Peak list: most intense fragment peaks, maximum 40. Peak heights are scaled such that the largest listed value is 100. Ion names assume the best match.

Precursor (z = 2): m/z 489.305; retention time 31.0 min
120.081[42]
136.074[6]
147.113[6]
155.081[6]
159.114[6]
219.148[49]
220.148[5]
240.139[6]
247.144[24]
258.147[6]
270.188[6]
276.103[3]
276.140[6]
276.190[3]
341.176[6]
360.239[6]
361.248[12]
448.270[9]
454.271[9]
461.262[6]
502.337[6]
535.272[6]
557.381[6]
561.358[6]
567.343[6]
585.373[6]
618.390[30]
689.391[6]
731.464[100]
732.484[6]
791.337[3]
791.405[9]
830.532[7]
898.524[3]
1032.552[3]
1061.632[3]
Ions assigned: 120.08 imm F | 147.11 y1 | 219.15 a2 | 247.14 b2 | 361.25 y3 | 448.27 y4 | 561.36 y5 | 618.39 y6 | 731.46 y7 | 830.53 y8
Putative peptide: FVLGISTIK
Match probability: 99%
Other contenders: none
PTMs: none | Elemental formula: C47H80N10O12 | Intensity explained: 67% | Source protein: Subtilisin-like protease SBT2.2 (LOC101504858, A0A1S2XEQ2) | Position in protein: 469-477 | Organism: Cicer arietinum | Residues whose order the peaks leave open: T7-I8

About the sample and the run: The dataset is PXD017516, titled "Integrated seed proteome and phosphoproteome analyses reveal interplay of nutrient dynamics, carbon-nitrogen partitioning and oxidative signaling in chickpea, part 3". Source species: Cicer arietinum. Proteins were proteolysed with trypsin. Which instrument? TripleTOF 6600.